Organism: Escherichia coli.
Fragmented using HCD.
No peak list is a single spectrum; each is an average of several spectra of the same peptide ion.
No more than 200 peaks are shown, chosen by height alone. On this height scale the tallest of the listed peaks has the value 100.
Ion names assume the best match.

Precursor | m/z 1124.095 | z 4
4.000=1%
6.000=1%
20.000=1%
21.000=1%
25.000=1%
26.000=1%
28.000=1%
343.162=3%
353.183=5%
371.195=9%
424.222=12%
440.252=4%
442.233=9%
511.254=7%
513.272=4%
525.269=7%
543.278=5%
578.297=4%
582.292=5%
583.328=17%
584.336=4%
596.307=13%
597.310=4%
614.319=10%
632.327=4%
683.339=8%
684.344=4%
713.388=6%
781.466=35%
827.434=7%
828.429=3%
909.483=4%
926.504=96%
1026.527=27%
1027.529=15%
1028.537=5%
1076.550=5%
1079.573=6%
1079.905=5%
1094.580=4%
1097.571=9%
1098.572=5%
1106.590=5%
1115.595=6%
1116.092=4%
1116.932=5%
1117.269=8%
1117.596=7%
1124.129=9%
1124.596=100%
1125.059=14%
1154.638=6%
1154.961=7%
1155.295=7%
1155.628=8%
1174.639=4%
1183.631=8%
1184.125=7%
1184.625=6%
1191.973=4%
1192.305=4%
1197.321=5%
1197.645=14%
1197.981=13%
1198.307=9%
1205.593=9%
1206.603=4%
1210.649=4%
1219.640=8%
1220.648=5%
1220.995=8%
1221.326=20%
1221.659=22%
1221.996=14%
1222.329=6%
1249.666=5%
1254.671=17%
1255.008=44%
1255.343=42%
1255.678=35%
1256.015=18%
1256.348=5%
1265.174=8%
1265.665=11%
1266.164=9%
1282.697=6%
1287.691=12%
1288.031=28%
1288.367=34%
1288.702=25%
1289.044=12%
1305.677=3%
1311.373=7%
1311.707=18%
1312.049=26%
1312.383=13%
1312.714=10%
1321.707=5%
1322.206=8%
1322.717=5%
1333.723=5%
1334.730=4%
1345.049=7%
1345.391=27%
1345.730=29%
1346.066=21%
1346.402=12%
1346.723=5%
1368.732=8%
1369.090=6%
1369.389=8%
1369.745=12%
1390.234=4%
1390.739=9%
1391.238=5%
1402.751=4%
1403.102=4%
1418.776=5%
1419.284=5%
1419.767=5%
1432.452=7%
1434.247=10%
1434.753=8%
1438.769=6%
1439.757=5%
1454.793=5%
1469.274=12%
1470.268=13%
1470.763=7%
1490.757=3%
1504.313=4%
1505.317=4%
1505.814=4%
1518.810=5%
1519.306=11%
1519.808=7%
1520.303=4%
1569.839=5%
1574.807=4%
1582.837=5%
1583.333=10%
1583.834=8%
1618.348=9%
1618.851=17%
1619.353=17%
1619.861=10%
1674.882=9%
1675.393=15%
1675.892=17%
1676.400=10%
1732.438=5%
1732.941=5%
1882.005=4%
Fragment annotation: b4-H2O at 371.195, y3 at 424.222, b5-H2O at 442.233, y4 at 511.254, b6-H2O at 543.278, y5 at 582.292, b7-H2O at 614.319, b7 at 632.327, y6 at 683.339, y6 13C at 684.344, b8-H2O at 713.388, b19++ at 926.504, y9 at 1026.527, y9 13C at 1027.529, y9 13C2 at 1028.537, y10 at 1097.571, y10 13C at 1098.572, y31+++ at 1116.932, y31+++ 13C at 1117.269, y31+++ 13C2 at 1117.596, y32+++ at 1154.638, y32+++ 13C at 1154.961, y32+++ 13C2 at 1155.295, y32+++ 13C3 at 1155.628, y22++ at 1183.631, y22++ 13C at 1184.125, y22++ 13C2 at 1184.625, y33+++ at 1197.645, y33+++ 13C at 1197.981, y33+++ 13C2 at 1198.307, y11 at 1210.649, y35+++ at 1255.008, y35+++ 13C at 1255.343, y35+++ 13C2 at 1255.678, y35+++ 13C3 at 1256.015, y23++ at 1265.174, y23++ 13C at 1265.665, y23++ 13C2 at 1266.164, y24++ at 1321.707, y24++ 13C at 1322.206, y24++ 13C2 at 1322.717, y38+++ at 1345.391, y38+++ 13C at 1345.730, y38+++ 13C2 at 1346.066, y38+++ 13C3 at 1346.402, y25++ at 1390.234, y25++ 13C at 1390.739, y25++ 13C2 at 1391.238, y40+++ at 1402.751, y40+++ 13C at 1403.102, y13 at 1438.769, y13 13C at 1439.757, y27++ at 1469.274, y28++ at 1518.810, b30-H2O++ at 1519.306, b30-H2O++ 13C at 1519.808, b30-H2O++ 13C2 at 1520.303, y29++ at 1582.837, y29++ 13C at 1583.333, y29++ 13C2 at 1583.834, y30++ at 1618.348, y30++ 13C at 1618.851, y30++ 13C2 at 1619.353, y30++ 13C3 at 1619.861, y31++ at 1674.882, y31++ 13C at 1675.393, y31++ 13C2 at 1675.892, y31++ 13C3 at 1676.400, y35++ at 1882.005
Peptide: SISTATAVTAQ(+0.98)IIAQVASHIYGGTTINRIDEVLAPFVTASYNK (moderate) / SISTATAVTAQIIAQVASHIYGGTTIN(+0.98)RIDEVLAPFVTASYNK (very low) / SISTATAVTAQIIAQ(+0.98)VASHIYGGTTINRIDEVLAPFVTASYNK (very low)
Same sequence; the site is what is uncertain.
Organism: Escherichia coli